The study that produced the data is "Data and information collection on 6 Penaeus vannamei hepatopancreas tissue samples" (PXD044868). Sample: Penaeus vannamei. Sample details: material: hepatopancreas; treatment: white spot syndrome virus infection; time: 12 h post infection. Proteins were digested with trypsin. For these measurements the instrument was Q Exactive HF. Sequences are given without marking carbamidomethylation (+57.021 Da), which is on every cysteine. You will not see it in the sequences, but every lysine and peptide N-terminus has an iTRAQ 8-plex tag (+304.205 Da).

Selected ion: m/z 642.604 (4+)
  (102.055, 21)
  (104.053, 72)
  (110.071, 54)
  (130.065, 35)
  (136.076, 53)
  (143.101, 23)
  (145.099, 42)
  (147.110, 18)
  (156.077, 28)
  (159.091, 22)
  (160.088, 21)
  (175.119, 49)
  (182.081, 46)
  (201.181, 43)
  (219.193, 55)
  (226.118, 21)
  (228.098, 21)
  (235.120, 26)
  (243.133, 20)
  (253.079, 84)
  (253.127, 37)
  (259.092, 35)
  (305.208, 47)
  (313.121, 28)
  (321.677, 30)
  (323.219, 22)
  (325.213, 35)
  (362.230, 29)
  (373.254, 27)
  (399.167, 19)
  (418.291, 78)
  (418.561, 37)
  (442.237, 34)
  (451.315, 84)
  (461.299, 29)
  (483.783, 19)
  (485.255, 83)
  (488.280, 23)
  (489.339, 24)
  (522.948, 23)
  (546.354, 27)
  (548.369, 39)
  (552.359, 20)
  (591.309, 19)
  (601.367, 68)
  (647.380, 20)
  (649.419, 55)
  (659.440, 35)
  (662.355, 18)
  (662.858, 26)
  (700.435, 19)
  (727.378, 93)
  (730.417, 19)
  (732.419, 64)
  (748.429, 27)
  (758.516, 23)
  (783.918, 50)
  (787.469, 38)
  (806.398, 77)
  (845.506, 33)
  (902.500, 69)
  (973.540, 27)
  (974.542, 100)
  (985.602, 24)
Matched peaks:
immonium E	102.055
immonium M	104.053
immonium W	159.091
int. PGA	226.118
y3(2+)	325.213
b1	362.230
y1	451.315
b2	461.299
y2	552.359
b3	647.380
y3	649.419
b4-H2O	730.417
b4	748.429
b6	902.500
b7	973.540
ID: GVWTPGAIEVMQPTFPTK (high)
Mods: only the fixed ones | Formula: C105[13C]14H187N27[15N]2O31S | Backbone bonds with an ion: 9 of 17 | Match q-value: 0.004 | Source protein: Trimeric intracellular cation channel type B (C7M84_002196, A0A3R7QUT9) | Protein positions: 10-27 | Species: Penaeus vannamei | Neutral mass: 2566.387 Da